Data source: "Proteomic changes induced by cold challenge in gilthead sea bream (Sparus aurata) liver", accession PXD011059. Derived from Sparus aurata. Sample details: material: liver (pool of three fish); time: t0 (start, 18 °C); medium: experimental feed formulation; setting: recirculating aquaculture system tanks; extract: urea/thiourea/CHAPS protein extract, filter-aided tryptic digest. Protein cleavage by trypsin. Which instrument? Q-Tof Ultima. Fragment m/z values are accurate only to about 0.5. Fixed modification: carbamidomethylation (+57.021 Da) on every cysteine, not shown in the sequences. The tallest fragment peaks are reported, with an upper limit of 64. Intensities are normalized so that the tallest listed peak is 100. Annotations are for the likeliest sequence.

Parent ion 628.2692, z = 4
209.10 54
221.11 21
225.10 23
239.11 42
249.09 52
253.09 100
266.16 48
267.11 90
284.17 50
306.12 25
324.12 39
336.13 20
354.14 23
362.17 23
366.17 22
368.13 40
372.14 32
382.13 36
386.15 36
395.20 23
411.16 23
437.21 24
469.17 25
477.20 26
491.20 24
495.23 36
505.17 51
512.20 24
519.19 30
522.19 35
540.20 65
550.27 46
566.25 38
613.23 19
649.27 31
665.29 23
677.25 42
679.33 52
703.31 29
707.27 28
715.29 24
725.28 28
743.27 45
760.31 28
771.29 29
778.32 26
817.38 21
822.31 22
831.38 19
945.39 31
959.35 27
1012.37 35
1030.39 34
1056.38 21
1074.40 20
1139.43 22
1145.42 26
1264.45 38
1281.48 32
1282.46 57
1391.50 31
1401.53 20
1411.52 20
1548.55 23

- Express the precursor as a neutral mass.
  Computed: 2509.048 Da. Method: (m/z − 1.00728) × 4.

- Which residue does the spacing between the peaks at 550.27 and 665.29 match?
  The observed gap, 115.02, agrees with the residue mass of aspartate (D), 115.03.

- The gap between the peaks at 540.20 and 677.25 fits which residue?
  The residue matching the gap of 137.05 is histidine (H), residue mass 137.06.

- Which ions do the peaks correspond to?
  209.10 → b2
266.16 → y2-H2O
284.17 → y2
306.12 → b3-H2O
324.12 → b3
395.20 → y3-H2O
411.16 → b4
512.20 → a5
522.19 → b5-H2O
540.20 → b5
550.27 → y4
665.29 → y5
677.25 → b6
743.27 → b19+++
760.31 → b7-H2O
778.32 → b7 or y6
822.31 → b14-H2O++
831.38 → b14++ or y7-H2O
1012.37 → b9-H2O
1030.39 → b9
1282.46 → b11
1401.53 → b12-H2O
1548.55 → b13

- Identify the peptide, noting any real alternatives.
  HADSEHTHDHDHELALDHEHK
Assignment confidence: very high
Not ruled out: none in contention

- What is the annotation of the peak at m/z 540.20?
  m/z 540.20 is assigned as b5, that is, the first 5 residues (HADSE), charge 1+.

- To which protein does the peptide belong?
  Fetuin B (LOC115591718, A0A671VS13), residues 462 to 482.

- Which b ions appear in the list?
  b2, b3, b4, b5, b6, b9, b11, b13 and b19.